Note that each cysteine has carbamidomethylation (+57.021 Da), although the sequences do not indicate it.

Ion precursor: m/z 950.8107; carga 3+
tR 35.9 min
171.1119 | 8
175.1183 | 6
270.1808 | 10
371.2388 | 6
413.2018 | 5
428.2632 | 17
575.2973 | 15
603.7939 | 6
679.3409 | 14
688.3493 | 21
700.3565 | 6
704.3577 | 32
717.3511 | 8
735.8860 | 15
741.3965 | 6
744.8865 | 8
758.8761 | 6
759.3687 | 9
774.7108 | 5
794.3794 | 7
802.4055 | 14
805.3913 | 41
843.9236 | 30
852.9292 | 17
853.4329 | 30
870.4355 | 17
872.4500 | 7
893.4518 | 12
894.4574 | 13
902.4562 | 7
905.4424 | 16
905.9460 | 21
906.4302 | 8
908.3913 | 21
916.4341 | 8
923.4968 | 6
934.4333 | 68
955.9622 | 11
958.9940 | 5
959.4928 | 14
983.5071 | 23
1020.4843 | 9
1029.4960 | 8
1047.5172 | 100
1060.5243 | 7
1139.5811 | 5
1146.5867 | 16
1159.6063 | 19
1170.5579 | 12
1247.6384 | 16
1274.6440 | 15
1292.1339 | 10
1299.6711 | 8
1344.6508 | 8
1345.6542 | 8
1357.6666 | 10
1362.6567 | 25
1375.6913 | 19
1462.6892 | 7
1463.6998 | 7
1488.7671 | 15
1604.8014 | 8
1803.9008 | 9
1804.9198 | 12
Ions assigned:
mz,ion
171.1119,b2
175.1183,y1
270.1808,b3
371.2388,y3
428.2632,y4
575.2973,y5
679.3409,b13-H2O 2+
688.3493,b13 2+
735.8860,b14-H2O 2+
744.8865,b14 2+
802.4055,b15 2+
805.3913,y7
843.9236,b16-H2O 2+
852.9292,b16 2+
853.4329,b16 2+ M+1
870.4355,y8-CH4SO
893.4518,b17-H2O 2+
902.4562,b17 2+
916.4341,y8-H2O
934.4333,y8
958.9940,b18 2+
959.4928,b9
1029.4960,y9-H2O
1047.5172,y9
1060.5243,b10
1146.5867,y10
1159.6063,b11
1247.6384,y11
1274.6440,b12
1344.6508,y12-H2O
1345.6542,y12-NH3
1357.6666,b13-H2O
1362.6567,y12
1375.6913,b13
1488.7671,b14
1803.9008,b17
Proposed sequence: AVVYDRPGTTVDTIDTVIETEM[+15.9949]GPVR [near certain]
Molecular formula: C122H200N32O44S; Bonds covered: 17 of 25; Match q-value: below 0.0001; Precursor neutral mass: 2849.410 Da

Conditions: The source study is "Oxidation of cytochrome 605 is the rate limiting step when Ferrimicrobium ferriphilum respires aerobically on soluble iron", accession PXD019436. The sample derives from Ferrimicrobium acidiphilum DSM 19497. Conditions of this sample: strain: DSM 19497; material: cells. The protein sample was treated with trypsin for digestion. For these measurements the instrument was Orbitrap Fusion and fragmentation was done by HCD.